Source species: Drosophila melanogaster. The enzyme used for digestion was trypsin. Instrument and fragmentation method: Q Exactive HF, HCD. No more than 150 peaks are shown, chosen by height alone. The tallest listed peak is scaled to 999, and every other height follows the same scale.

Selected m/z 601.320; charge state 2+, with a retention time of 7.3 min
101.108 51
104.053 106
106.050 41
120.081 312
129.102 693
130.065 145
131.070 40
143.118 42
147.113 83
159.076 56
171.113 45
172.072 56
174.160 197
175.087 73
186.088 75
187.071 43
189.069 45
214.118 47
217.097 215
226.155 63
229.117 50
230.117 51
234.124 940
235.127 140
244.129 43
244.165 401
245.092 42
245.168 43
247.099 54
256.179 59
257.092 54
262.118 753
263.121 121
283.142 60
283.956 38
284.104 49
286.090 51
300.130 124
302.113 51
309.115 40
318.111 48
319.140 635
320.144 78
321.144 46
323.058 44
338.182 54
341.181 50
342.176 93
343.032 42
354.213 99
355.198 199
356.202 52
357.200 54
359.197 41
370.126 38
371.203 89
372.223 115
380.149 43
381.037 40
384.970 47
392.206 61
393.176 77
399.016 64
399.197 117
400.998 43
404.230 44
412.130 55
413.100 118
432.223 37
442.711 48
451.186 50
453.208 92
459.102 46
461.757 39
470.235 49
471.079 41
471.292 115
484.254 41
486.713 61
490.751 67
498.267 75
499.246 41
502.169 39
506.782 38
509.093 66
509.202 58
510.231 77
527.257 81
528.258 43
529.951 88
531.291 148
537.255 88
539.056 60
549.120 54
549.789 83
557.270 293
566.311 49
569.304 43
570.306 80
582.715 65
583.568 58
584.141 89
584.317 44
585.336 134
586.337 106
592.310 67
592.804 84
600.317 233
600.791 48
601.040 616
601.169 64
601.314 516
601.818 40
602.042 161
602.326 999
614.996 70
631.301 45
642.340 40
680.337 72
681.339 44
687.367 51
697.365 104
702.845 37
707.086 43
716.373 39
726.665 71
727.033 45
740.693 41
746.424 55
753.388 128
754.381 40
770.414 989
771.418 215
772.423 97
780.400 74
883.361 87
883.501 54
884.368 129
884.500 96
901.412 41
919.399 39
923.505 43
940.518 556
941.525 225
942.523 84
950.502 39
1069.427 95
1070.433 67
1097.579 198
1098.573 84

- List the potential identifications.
  * NFGIGQNVQPK 99%

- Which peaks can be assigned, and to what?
  770.414: y_7, 234.124: a_2, 262.118: b_2, 129.102: y_1-H2O, 319.140: b_3, 940.518: y_9, 601.314: precursor^2, 244.165: y_2, 120.081: F immonium, 941.525: y_9 isotope, 771.418: y_7 isotope, 355.198: y_3-NH3, 235.127: a_2 isotope, 585.336: y_5, 753.388: y_7-NH3, 300.130: int. GQN, 263.121: b_2 isotope, 399.197: int. GQNV, 471.292: y_4, 372.223: y_3, 586.337: y_5 isotope, 354.213: y_3-H2O, 772.423: y_7 2nd isotope, 342.176: int. QNV, 942.523: y_9 2nd isotope, 592.804: precursor-NH3^2, 147.113: y_1, 320.144: b_3 isotope, 186.088: int. GQ, 592.310: precursor-H2O^2, 226.155: y_2-H2O, 357.200: y_6^2, 883.501: y_8, 356.202: y_3-NH3 isotope, 302.113: b_3-NH3, 101.108: K immonium, 470.235: int. QNVQ, 214.118: int. NV, 171.113: int. GI, 404.230: a_4, 245.168: y_2 isotope, 143.118: int. GI-CO, 245.092: b_2-NH3, 601.818: precursor^2 isotope, 432.223: b_4

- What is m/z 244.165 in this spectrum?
  The signal at m/z 244.165 corresponds to y_2, namely the last 2 residues (PK), charge 1+.

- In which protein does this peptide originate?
  Large ribosomal subunit protein eL8 (RpL7A, P46223), residues 43 to 53.